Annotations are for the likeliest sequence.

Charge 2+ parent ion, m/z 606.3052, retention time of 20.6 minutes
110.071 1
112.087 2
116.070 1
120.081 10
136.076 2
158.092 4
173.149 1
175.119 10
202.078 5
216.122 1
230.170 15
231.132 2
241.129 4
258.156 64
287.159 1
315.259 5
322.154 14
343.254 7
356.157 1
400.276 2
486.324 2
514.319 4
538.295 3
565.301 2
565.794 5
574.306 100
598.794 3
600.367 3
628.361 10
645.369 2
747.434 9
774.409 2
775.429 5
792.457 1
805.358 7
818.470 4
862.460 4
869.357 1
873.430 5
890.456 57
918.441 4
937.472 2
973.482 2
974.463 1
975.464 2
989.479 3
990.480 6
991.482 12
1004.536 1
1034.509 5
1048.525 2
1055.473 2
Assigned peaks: 175.12 y1, 322.15 y2, 869.36 y7, 343.25 b1, 400.28 b2, 514.32 b3, 628.36 b4, 775.43 b5, 890.46 b6, 158.09 y1-NH3, 258.16 y2-CH4SO, 805.36 y7-CH4SO, 873.43 b6-NH3, 315.26 a1, 486.32 a3, 600.37 a4, 747.43 a5, 862.46 a6, 574.31 precursor-CH4SO++, 112.09 immonium R-NH3, 120.08 immonium F, 230.17 intact tag
Putative peptide: [+229.1629]-LGNNFDM[+15.9949]R
Estimated probability: 99%
Modified residues: a TMT 6/10/11-plex tag on the N-terminus and oxidation on M7; Chemical formula: C48[13C]4H83N14[15N]O16S; Calculated mass: 1210.5967 Da; Matched intensity: 80%; Bond coverage: 7 of 7; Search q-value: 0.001; Protein: Insulinase family protein (EU348_21315, A0A411DTD9); Neutral mass: 1210.596 Da; Order taken from the database: none

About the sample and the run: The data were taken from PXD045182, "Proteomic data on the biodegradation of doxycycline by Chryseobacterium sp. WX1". Species: Chryseobacterium sp. P567. Sample details: strain: WX1; material: cells; time: 24 h; medium: doxycycline degradation medium. Digestion was done with trypsin. Note that the data were acquired on Orbitrap Exploris 480 with HCD fragmentation.